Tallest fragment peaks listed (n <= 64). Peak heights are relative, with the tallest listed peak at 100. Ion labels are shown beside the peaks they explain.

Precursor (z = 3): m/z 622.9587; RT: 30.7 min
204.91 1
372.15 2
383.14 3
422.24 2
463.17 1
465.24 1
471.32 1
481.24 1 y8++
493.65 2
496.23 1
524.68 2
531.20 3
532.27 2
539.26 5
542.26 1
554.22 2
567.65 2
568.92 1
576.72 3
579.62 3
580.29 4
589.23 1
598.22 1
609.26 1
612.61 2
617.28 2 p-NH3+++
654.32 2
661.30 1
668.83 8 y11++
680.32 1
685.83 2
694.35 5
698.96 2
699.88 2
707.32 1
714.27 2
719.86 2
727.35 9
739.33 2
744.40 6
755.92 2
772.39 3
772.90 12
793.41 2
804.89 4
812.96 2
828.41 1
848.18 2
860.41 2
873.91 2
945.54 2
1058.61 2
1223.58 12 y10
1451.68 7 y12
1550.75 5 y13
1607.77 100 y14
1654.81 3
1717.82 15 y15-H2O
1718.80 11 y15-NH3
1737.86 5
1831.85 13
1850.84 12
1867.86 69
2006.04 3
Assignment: MQGVDIFDM[Oxidation]RPLDASR
Conf.: probable
Modifications: oxidation on M9 | Chemical formula: C78H127N23O26S2 | Calculated mass: 1865.8764 Da | Cleavages seen: 6 of 15 | Source protein: Cytochrome c oxidase subunit 4, mitochondrial (PDIGIT_LOCUS7793, A0A9W4UHC9) | Organism: Periconia digitata | Order not shown by the fragments: M1-Q2, F7-D8, M9-R16

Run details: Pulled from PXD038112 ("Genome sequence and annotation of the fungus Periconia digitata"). The origin of the sample is Periconia digitata. Conditions of this sample: strain: Y3 (CNCM I-4278); material: mycelium. The proteins had been digested by trypsin. For these measurements the instrument was timsTOF Pro.